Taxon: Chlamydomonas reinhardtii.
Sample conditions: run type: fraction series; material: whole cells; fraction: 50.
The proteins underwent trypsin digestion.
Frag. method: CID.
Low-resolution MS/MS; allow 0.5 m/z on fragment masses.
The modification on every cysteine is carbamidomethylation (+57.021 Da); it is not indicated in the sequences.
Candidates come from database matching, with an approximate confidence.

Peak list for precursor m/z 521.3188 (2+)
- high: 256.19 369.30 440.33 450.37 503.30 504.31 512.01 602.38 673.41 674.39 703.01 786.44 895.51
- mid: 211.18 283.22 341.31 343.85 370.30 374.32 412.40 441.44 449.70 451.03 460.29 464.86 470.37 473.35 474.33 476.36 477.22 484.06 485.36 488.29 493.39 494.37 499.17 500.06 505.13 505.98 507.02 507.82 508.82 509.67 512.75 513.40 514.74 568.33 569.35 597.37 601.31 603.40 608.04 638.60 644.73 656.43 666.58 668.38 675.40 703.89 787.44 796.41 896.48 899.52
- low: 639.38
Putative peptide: AALLAEVQVK
Match confidence: 99%
Other contenders: none close
Mods: none
Intensity explained: 53%
Bonds covered: 8 of 9
Precursor neutral mass: 1040.623 Da
Residues whose order the peaks leave open: none
Peaks accounted for:
b3: 256.19
a4: 341.31
b4: 369.30
b4 iso1: 370.30
y3: 374.32
a5: 412.40
b5: 440.33
b5 iso1: 441.44
y8^2: 450.37
y4: 473.35
prec-H2O^2: 512.01
b6: 569.35
y5: 602.38
y5 iso1: 603.40
y6-NH3: 656.43
b7: 668.38
y6: 673.41
y7: 786.44
y7 iso1: 787.44
b8: 796.41
b9: 895.51
b9 iso1: 896.48
y8: 899.52